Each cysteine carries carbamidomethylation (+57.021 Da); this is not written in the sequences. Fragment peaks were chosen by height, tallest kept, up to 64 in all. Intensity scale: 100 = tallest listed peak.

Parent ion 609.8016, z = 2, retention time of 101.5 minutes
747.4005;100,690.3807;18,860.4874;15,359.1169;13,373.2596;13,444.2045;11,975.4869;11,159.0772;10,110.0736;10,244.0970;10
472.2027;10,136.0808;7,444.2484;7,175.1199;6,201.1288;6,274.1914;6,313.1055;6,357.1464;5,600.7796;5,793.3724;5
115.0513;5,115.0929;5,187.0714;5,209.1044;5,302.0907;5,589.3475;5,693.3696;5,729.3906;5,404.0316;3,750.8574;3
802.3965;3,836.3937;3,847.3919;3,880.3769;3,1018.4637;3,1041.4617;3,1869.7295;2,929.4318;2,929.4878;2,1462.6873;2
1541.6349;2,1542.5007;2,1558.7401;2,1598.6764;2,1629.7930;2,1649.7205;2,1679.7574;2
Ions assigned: 175.1199 y_1 +R | 274.1914 y_2 +V | 373.2596 y_3 +V | 690.3807 y_6 +TTD | 747.4005 y_7 +G | 860.4874 y_8 +I | 115.0513 b_2 +GG | 244.0970 b_3 +E | 359.1169 b_4 +D | 472.2027 b_5 +I | 729.3906 y_7-H2O | 159.0772 internal GT | 187.0714 internal GE
First choice: GGEDIGTTDVVR, 99%
PTMs: none; Monoisotopic mass: 1217.5888 Da; Precursor error: -0.1 ppm; Backbone bonds with an ion: 8 of 11; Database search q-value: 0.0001

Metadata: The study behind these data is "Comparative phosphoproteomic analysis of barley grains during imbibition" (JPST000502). Sample conditions: organism: Hordeum vulgare; strain: Golden Promise; material: embryo; extract: phosphopeptide enrichment (HAMMOC, titania). Enzyme: trypsin. The instrument used was TripleTOF 5600.